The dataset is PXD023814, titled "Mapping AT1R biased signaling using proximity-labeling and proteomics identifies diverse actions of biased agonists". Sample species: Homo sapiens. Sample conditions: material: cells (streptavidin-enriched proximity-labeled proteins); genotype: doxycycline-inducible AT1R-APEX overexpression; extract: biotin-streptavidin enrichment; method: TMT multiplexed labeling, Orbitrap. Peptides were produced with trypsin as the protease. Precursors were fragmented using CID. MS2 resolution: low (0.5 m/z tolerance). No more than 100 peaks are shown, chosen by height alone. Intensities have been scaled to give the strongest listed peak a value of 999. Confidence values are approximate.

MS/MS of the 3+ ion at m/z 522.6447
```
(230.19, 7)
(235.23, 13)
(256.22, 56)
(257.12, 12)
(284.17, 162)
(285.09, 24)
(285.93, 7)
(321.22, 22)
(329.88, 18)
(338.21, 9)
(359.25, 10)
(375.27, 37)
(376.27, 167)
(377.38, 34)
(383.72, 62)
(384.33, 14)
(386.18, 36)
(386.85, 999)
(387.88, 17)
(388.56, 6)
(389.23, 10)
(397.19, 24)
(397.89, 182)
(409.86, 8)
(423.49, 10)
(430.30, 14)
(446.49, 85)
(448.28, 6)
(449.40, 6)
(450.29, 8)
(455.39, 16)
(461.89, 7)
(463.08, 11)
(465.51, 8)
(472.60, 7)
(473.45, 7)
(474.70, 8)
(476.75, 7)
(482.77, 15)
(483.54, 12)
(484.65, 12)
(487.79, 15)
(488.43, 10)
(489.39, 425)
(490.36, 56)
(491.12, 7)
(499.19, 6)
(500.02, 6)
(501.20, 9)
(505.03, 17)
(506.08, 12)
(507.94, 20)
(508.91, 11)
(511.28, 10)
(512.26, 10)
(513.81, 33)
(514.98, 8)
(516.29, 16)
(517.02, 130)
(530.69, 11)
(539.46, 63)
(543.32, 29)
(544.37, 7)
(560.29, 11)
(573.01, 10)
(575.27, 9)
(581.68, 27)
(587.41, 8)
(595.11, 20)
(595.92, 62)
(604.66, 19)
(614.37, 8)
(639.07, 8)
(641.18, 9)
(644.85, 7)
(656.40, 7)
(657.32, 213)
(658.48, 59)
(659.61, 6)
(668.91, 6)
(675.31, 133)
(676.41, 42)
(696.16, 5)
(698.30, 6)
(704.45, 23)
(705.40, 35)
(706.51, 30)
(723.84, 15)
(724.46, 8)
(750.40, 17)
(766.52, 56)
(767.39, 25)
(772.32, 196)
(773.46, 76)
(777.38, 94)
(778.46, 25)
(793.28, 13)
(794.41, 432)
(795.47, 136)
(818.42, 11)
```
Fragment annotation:
376.27 y1
489.39 y2
675.31 y3
772.32 y4
386.85 y4^2
543.32 b3
657.32 b4
794.41 b5
397.89 b5^2
446.49 b6^2
539.46 b7^2
777.38 b5-NH3
377.38 y1 iso1
490.36 y2 iso1
544.37 b3 iso1
658.48 b4 iso1
676.41 y3 iso1
773.46 y4 iso1
778.46 b5-NH3 iso1
795.47 b5 iso1
Suggested sequence: [+229.1629]-EALNHPWLK[+229.1629]
Chance of being right: 99%
Mods: a TMT 6/10/11-plex tag on the N-terminus and a TMT 6/10/11-plex tag on K9 | Theoretical neutral mass: 1564.9131 Da | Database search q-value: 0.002 | Observed mass: 1564.912 Da | Residues whose order the peaks leave open: E1-L3